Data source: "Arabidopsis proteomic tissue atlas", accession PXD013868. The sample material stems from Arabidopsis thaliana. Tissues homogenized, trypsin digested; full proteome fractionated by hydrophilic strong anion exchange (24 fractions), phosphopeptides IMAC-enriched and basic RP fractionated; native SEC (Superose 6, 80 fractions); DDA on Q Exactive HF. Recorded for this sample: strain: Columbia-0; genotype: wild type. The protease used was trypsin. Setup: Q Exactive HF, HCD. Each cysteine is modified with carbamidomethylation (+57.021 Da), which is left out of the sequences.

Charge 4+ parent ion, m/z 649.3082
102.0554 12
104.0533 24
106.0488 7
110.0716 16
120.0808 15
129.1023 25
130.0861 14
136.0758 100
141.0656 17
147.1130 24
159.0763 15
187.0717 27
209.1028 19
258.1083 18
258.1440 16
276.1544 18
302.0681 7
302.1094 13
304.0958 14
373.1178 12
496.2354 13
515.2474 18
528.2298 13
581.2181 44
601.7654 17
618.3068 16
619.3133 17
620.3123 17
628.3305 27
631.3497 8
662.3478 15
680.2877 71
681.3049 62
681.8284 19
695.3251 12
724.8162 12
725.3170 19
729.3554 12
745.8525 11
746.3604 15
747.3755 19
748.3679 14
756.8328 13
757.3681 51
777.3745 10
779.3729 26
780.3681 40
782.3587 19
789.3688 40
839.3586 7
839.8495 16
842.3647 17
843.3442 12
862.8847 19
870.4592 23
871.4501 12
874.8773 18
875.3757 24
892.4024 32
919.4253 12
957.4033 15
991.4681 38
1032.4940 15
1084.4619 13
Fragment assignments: 102.0554 E immonium | 104.0533 M immonium | 129.1023 y1-H2O | 130.0861 y1-NH3 | 147.1130 y1 | 258.1083 int GEA | 258.1440 b2 | 276.1544 y2 | 496.2354 y9++ | 515.2474 b4 | 628.3305 b5 | 662.3478 y6 | 757.3681 b6 | 777.3745 y7 | 780.3681 y15-H2O++ | 789.3688 y15++ | 862.8847 y16++ | 870.4592 b7 | 875.3757 y8-NH3 | 892.4024 y8 | 919.4253 y17++ | 991.4681 y9
Best candidate: KEEQIEIM(+15.99)SEGEAIVDDGSNKEK
Match probability: 50%
Alternative assignments: KEEQIELM(+15.99)SEGEAIVDDGSNKEK - 50%
These differ only by I and L, which have the same mass.
Observed mass: 2593.204 Da